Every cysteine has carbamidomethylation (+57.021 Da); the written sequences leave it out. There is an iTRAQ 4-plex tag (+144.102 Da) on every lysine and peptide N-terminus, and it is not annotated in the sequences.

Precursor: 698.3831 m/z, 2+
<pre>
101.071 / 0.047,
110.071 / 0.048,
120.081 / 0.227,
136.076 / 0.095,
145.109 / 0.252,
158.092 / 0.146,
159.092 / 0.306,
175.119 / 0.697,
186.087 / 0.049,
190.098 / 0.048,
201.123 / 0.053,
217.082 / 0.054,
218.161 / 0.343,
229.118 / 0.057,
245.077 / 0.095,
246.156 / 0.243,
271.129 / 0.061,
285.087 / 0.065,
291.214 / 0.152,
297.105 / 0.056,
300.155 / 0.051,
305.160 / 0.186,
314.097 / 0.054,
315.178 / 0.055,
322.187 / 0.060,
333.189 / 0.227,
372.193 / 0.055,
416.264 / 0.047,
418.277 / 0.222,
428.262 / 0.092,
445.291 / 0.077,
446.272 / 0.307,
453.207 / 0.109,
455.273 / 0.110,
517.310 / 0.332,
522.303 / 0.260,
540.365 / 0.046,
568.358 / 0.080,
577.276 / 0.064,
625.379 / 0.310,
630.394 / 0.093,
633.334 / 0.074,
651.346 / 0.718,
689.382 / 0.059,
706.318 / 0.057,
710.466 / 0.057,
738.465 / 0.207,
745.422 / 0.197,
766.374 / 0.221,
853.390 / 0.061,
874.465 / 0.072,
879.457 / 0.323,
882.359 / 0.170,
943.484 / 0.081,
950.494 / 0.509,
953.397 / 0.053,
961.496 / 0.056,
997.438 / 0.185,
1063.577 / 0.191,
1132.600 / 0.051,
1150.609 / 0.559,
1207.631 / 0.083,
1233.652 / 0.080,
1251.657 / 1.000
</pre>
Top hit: TSLALDESLFR (firm, 99%)
Modifications: only the fixed ones | Precursor error: -0.8 ppm | Explained intensity: 65% | Bonds covered: 10 of 10 | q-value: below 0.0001 | Neutral mass: 1394.752 Da | Order not fixed by the main ion series: none
Fragment matches: y_1 (175.119); y_2 (322.187); y_4 (522.303); y_5 (651.346); y_6 (766.374); y_7 (879.457); y_8 (950.494); y_9 (1063.577); y_10 (1150.609); b_1 (246.156); b_2 (333.189); b_3 (446.272); b_4 (517.310); b_5 (630.394); b_6 (745.422); b_7 (874.465); b_8 (961.496); y_1-NH3 (158.092); y_2-NH3 (305.160); y_5-H2O (633.334); y_10-H2O (1132.600); b_2-H2O (315.178); b_3-H2O (428.262); b_8-H2O (943.484); a_1 (218.161); a_3 (418.277); precursor-H2O++ (689.382); internal SL (201.123); internal ES (217.082); internal LD (229.118); internal DE (245.077); internal ALD (300.155); Imm-F (120.081); intact tag (145.109)

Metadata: Organism(s): Mus musculus. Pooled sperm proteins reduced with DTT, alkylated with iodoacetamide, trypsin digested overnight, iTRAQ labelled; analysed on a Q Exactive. Recorded for this sample: material: sperm; itraq mix: Cmtm4 knockout and wild type. For digestion, trypsin was used. Acquired on Q Exactive.